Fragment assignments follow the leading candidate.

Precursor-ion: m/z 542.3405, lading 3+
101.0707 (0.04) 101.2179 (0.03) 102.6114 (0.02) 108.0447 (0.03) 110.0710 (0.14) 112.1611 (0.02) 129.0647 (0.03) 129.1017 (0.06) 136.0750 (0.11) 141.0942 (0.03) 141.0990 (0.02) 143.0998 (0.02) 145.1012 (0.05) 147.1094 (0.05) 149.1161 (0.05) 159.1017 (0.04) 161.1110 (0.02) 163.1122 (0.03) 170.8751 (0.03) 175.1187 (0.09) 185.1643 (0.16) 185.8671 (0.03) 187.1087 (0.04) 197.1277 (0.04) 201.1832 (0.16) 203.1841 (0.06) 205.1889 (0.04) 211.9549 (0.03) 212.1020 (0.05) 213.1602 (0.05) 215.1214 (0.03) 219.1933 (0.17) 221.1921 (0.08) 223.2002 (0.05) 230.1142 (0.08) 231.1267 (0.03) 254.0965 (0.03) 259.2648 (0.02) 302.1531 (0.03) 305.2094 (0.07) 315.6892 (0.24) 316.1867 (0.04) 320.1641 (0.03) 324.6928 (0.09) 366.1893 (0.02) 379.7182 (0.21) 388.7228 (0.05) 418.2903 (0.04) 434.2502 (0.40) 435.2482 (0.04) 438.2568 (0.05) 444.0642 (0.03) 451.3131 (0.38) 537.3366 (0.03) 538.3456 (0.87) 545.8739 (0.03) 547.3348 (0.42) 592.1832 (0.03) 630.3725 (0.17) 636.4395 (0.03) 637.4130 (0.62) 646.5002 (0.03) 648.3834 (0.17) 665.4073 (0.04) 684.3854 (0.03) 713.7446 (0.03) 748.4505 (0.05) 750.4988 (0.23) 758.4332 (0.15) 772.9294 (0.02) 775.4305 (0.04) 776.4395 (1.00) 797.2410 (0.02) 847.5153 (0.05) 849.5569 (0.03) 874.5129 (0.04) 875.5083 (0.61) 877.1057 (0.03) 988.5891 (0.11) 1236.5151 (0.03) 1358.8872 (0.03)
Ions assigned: 451.31 -> y1 +K[iTRAQ8plex], 538.35 -> y2 +S, 637.41 -> y3 +V, 750.50 -> y4 +I, 849.56 -> y5 +V, 434.25 -> b1 +[iTRAQ8plex]-E, 547.33 -> b2 +I, 648.38 -> b3 +T, 776.44 -> b4 +Q, 875.51 -> b5 +V, 988.59 -> b6 +I, 630.37 -> b3-H2O, 758.43 -> b4-H2O, 748.45 -> a4, 847.52 -> a5, 185.16 -> int VI-CO, 187.11 -> int VS, 212.10 -> int TQ-H2O, 213.16 -> int VI, 230.11 -> int TQ, 101.07 -> Q immonium, 305.21 -> whole tag, 435.25 -> b1 M+1
Best hit: [iTRAQ8plex]-EITQVIVSK[iTRAQ8plex]
Estimated probability: 99%
Alternatives: none close
PTMs: an iTRAQ 8-plex tag on the N-terminus and an iTRAQ 8-plex tag on K9
Calculated monoisotopic mass: 1624.0021 Da
Bonds covered: 8 of 8
Observed mass: 1624.000 Da
Order taken from the database: none

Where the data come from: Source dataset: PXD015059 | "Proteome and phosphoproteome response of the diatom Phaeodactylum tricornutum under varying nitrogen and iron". Species sampled: Phaeodactylum tricornutum. Experimental condition: material: cells; fraction: fraction 2. Note that the instrument was LTQ Orbitrap Velos.